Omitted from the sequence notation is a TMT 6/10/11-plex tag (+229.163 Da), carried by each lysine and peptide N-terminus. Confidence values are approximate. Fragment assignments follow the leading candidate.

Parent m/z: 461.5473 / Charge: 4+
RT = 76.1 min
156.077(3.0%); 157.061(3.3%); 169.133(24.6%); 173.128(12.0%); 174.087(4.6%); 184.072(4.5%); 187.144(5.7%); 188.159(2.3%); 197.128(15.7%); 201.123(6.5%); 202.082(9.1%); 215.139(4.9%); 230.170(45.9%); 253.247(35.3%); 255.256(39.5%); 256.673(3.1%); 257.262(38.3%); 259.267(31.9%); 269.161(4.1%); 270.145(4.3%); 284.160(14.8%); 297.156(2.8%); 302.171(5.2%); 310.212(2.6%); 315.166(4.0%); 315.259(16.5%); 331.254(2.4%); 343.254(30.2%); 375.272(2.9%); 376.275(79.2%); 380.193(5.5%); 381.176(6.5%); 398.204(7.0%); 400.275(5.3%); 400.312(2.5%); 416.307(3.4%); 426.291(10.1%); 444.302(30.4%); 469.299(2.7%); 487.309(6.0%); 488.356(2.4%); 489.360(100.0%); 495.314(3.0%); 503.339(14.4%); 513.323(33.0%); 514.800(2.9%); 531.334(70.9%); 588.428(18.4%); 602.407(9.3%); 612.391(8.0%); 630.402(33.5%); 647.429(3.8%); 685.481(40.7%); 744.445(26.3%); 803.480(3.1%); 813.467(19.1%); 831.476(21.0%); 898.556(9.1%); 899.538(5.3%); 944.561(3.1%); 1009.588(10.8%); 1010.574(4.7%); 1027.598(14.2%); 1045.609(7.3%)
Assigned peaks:
169.133 internal-PV-CO
173.128 internal-SL-CO
174.087 internal-NS-CO
184.072 internal-NS-H2O
187.144 internal-LT-CO
197.128 internal-PV
201.123 internal-SL
202.082 internal-NS
215.139 internal-LT
230.170 cleaved tag
284.160 internal-SLT-H2O
297.156 internal-NSL-H2O
302.171 internal-SLT
310.212 internal-LPV
315.166 internal-NSL
315.259 a1
343.254 b1
376.275 y1
416.307 a2
426.291 b2-H2O
444.302 b2
489.360 y2
503.339 a3
513.323 b3-H2O
531.334 b3
588.428 y3
602.407 a4
612.391 b4-H2O
630.402 b4
685.481 y4
744.445 b5
803.480 a6
813.467 b6-H2O
831.476 b6
944.561 b7
1027.598 b8-H2O
1045.609 b8
Call: ITSVNSLTLPVLK
ID confidence: high, 99%
Other candidates: none close
Modified residues: only the fixed ones
Molecular formula: C79[13C]8H153N17[15N]2O23
Error: +0.3 ppm
Bond coverage: 12 of 12
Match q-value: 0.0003
Neutral mass: 1842.160 Da
Order not shown by the fragments: none

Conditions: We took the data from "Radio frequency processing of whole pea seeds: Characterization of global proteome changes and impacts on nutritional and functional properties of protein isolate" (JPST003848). Species sampled: Lathyrus oleraceus subsp. oleraceus. The sample: material: seed protein isolate. Proteolysis: trypsin. Measured on Q Exactive.